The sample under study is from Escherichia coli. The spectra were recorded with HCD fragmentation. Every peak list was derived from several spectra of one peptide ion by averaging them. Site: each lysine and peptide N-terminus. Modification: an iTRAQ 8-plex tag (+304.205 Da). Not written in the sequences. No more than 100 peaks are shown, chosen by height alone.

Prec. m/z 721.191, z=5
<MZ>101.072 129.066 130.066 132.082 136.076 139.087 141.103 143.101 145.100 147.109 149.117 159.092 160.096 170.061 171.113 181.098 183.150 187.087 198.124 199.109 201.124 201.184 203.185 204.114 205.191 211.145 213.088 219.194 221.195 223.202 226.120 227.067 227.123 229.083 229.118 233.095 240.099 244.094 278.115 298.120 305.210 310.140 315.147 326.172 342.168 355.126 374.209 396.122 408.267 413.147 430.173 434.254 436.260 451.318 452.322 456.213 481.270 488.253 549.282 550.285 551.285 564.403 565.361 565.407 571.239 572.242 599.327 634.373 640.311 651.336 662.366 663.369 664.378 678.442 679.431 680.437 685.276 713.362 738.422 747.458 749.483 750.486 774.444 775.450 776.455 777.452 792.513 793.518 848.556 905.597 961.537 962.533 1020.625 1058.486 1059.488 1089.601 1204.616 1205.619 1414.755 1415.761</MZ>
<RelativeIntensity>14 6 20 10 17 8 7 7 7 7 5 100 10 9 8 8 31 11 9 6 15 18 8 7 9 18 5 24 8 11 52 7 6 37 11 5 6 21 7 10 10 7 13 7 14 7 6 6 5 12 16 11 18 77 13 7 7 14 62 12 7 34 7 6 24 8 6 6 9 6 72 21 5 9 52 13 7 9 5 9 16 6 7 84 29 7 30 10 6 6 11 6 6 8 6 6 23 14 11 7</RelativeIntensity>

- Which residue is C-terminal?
  Lysine (K)

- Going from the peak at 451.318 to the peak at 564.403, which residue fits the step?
  For a gap of 113.085, the match is leucine or isoleucine (L/I), with residue mass 113.084.

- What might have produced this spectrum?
  EDLIWQDPLPQPIYNPTEQDIIDLK (very high)

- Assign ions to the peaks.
  159.092: Imm-W
775.450: b4
451.318: y1
662.366: b3
549.282: b2
226.120: internal PQ
679.431: y3
564.403: y2
183.150: internal PL-28
792.513: y4
776.455: b4 M+1
571.239: internal PTEQD
1204.616: b7
663.369: b3 M+1
244.094: internal QD
211.145: internal PL
436.260: internal PLPQ
136.076: Imm-Y
430.173: internal WQD
201.124: internal DL-28
101.072: Imm-Q
1205.619: b7 M+1
488.253: internal PIYN
680.437: y3 M+1
452.322: y1 M+1
315.147: internal WQ
550.285: b2 M+1
961.537: b5
229.118: internal DL
434.254: b1
1414.755: b9
305.210: cleaved tag
793.518: y4 M+1
160.096: Imm-W M+1
713.362: internal PQPIYN
198.124: internal PQ-28
747.458: a4
181.098: internal PT-18
171.113: internal PT-28
572.242: internal PTEQD M+1
278.115: internal YN
1415.761: b9 M+1
551.285: b2 M+2
777.452: b4 M+2
326.172: internal DPL
456.213: internal PTEQ
374.209: internal PIY
227.123: internal PQ M+1
565.407: y2 M+1
1020.625: y6
905.597: y5
634.373: a3
599.327: internal PQPIY
962.533: b5 M+1
199.109: internal PT
738.422: y10(2+)
664.378: b3 M+2
213.088: internal DP

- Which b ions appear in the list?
  b1, b2, b3, b4, b5, b7 and b9.